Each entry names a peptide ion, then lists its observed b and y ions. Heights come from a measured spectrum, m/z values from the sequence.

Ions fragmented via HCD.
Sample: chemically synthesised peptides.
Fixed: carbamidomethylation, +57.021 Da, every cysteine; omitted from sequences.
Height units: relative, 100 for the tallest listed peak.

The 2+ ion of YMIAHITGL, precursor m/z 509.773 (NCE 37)
* 132.102  100 <y1>
* 189.123  51 <y2>
* 290.171  34 <y3>
* 295.111  66 <b2>
* 403.255  9 <y4>
* 408.195  16 <b3>
* 479.232  5 <b4>
* 540.314  46 <y5>
* 611.351  33 <y6>
* 616.291  35 <b5>
* 724.435  28 <y7>
* 729.375  8 <b6>
* 855.476  19 <y8>

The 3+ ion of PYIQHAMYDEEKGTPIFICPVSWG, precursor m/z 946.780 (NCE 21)
* 262.119  40 <y2>
* 349.151  36 <y3>
* 545.272  55 <y5>
* 689.293  3 <b11 2+>
* 705.302  54 <y6>
* 710.362  3 <b6>
* 753.340  4 <b12 2+>
* 818.387  8 <y7>
* 832.375  40 <b14 2+>
* 841.403  8 <b7>
* 860.424  8 <y15 2+>
* 937.443  53 <b16 2+>
* 965.455  12 <y8>
* 1004.466  5 <b8>
* 1010.977  28 <b17 2+>
* 1067.519  93 <b18 2+>
* 1119.493  5 <b9>
* 1147.535  100 <b19 2+>
* 1175.592  16 <y10>
* 1245.595  56 <b21 2+>
* 1289.111  44 <b22 2+>
* 1289.609  60 <y22 2+>
* 1333.661  3 <y12>
* 1377.578  6 <b11>

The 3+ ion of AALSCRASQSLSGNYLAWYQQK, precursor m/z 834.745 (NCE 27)
* 143.081  9 <b2>
* 147.113  8 <y1>
* 256.166  10 <b3>
* 275.171  14 <y2>
* 343.198  5 <b4>
* 376.690  1 <y5 2+>
* 403.230  20 <y3>
* 409.203  1 <b8 2+>
* 412.208  1 <y6 2+>
* 468.751  3 <y7 2+>
* 473.232  8 <b9 2+>
* 516.748  25 <b10 2+>
* 550.282  7 <y8 2+>
* 566.293  57 <y4>
* 573.290  6 <b11 2+>
* 616.806  14 <b12 2+>
* 645.317  5 <b13 2+>
* 659.329  7 <b6>
* 679.330  3 <y11 2+>
* 702.338  19 <b14 2+>
* 730.366  10 <b7>
* 752.373  70 <y5>
* 783.870  69 <b15 2+>
* 817.398  15 <b8>
* 823.410  100 <y6>
* 840.412  7 <b16 2+>
* 875.931  6 <b17 2+>
* 936.494  58 <y7>
* 945.457  20 <b9>
* 968.970  3 <b18 2+>
* 1032.489  18 <b10>
* 1080.518  3 <y18 2+>
* 1099.557  16 <y8>
* 1124.034  7 <y19 2+>
* 1145.573  24 <b11>
* 1180.576  4 <y20 2+>
* 1213.600  10 <y9>
* 1232.605  10 <b12>
* 1270.621  17 <y10>
* 1289.627  6 <b13>
* 1357.654  30 <y11>
* 1403.670  9 <b14>
* 1470.738  1 <y12>
* 1557.770  2 <y13>
* 1566.733  3 <b15>

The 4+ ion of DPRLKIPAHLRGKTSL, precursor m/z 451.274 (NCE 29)
* 110.071  2 <imm(H)>
* 132.102  4 <y1>
* 213.087  1 <b2>
* 219.134  2 <y2>
* 305.687  3 <b5 2+>
* 320.182  1 <y3>
* 360.549  33 <y10 3+>
* 362.229  7 <b6 2+>
* 369.188  1 <b3>
* 381.233  1 <b10 3+>
* 398.244  2 <y11 3+>
* 452.274  1 <b12 3+>
* 456.275  9 <y8 2+>
* 478.637  1 <y13 3+>
* 482.272  2 <b4>
* 491.793  8 <y9 2+>
* 505.298  9 <y5>
* 530.670  1 <y14 3+>
* 540.320  100 <y10 2+>
* 557.665  1 <b15 3+>
* 563.021  1 <y15 3+>
* 596.862  3 <y11 2+>
* 610.367  6 <b5>
* 661.399  1 <y6>
* 723.451  1 <b6>
* 774.483  2 <y7>
* 911.542  1 <y8>
* 982.579  1 <y9>

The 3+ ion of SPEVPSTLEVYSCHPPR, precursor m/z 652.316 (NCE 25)
* 175.119  3 <y1>
* 185.092  11 <b2>
* 272.172  1 <y2>
* 314.135  34 <b3>
* 369.224  12 <y3>
* 377.177  1 <y6 2+>
* 413.203  21 <b4>
* 458.708  1 <y7 2+>
* 506.283  1 <y4>
* 508.243  2 <y8 2+>
* 510.256  1 <b5>
* 572.764  1 <y9 2+>
* 666.314  1 <y5>
* 679.830  3 <y11 2+>
* 723.346  4 <y12 2+>
* 753.346  3 <y6>
* 771.872  100 <y13 2+>
* 821.406  10 <y14 2+>
* 885.928  8 <y15 2+>
* 916.409  4 <y7>
* 940.462  1 <b9>
* 1015.478  2 <y8>
* 1144.520  2 <y9>

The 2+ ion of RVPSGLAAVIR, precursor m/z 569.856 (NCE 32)
* 175.119  95 <y1>
* 256.177  30 <b2>
* 288.203  4 <y2>
* 305.687  1 <b6 2+>
* 341.206  15 <b7 2+>
* 376.724  19 <b8 2+>
* 387.271  3 <y3>
* 426.259  9 <b9 2+>
* 440.262  2 <b4>
* 442.272  29 <y9 2+>
* 458.309  3 <y4>
* 482.801  2 <b10 2+>
* 491.806  4 <y10 2+>
* 497.283  6 <b5>
* 529.346  6 <y5>
* 610.367  8 <b6>
* 642.430  2 <y6>
* 681.404  15 <b7>
* 699.451  9 <y7>
* 752.441  39 <b8>
* 786.483  10 <y8>
* 851.510  50 <b9>
* 883.536  100 <y9>
* 964.594  39 <b10>
* 982.604  46 <y10>

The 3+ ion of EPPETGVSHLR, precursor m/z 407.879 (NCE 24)
* 175.119  5 <y1>
* 227.103  10 <b2>
* 256.651  2 <y4 2+>
* 288.203  2 <y2>
* 334.696  5 <y6 2+>
* 385.219  8 <y7 2+>
* 425.262  2 <y3>
* 449.741  7 <y8 2+>
* 498.267  100 <y9 2+>
* 512.294  6 <y4>
* 554.246  2 <b5>
* 668.384  3 <y6>
* 769.432  7 <y7>
* 898.474  2 <y8>

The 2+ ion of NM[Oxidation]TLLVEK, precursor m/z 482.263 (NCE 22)
* 147.113  17 <y1>
* 262.086  67 <b2>
* 276.155  28 <y2>
* 363.133  7 <b3>
* 375.224  27 <y3>
* 425.241  19 <y7 2+>
* 476.217  8 <b4>
* 488.308  25 <y4>
* 589.301  6 <b5>
* 601.392  27 <y5>
* 688.370  5 <b6>
* 702.440  100 <y6>
* 817.412  3 <b7>
* 849.475  6 <y7>

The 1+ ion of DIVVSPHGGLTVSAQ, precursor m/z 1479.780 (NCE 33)
* 147.076  3 <y1>
* 218.114  1 <y2>
* 229.118  15 <b2>
* 305.146  3 <y3>
* 328.187  35 <b3>
* 404.214  2 <y4>
* 427.255  17 <b4>
* 505.262  3 <y5>
* 514.287  13 <b5>
* 611.340  5 <b6>
* 618.346  5 <y6>
* 732.389  13 <y8>
* 748.399  43 <b7>
* 805.420  24 <b8>
* 862.442  33 <b9>
* 869.448  46 <y9>
* 966.500  100 <y10>
* 975.526  45 <b10>
* 1053.532  30 <y11>
* 1076.573  25 <b11>
* 1152.601  11 <y12>
* 1175.642  26 <b12>
* 1251.669  6 <y13>
* 1262.674  15 <b13>
* 1333.711  14 <b14>
* 1364.753  4 <y14>

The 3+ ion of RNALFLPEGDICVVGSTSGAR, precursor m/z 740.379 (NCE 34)
* 175.119  17 <y1>
* 246.156  2 <y2>
* 303.178  5 <y3>
* 342.188  2 <b3>
* 390.210  8 <y4>
* 406.742  2 <b7 2+>
* 455.272  8 <b4>
* 491.257  9 <y5>
* 557.288  3 <b10 2+>
* 578.289  21 <y6>
* 602.341  35 <b5>
* 635.311  100 <y7>
* 715.425  92 <b6>
* 734.379  84 <y8>
* 752.857  2 <y15 2+>
* 833.448  32 <y9>
* 941.520  11 <b8>
* 993.478  46 <y10>
* 998.542  5 <b9>
* 1106.562  6 <y11>
* 1113.569  72 <b10>
* 1221.589  3 <y12>
* 1226.653  13 <b11>
* 1278.611  3 <y13>
* 1386.683  5 <b12>

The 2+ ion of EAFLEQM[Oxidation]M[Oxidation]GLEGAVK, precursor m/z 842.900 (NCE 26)
* 147.113  35 <y1>
* 201.087  43 <b2>
* 246.181  48 <y2>
* 348.155  97 <b3>
* 374.240  64 <y4>
* 503.282  43 <y5>
* 669.326  66 <y12 2+>
* 673.388  32 <y7>
* 742.860  69 <y13 2+>
* 820.423  39 <y8>
* 967.459  61 <y9>
* 1095.517  79 <y10>
* 1224.560  100 <y11>
* 1337.644  40 <y12>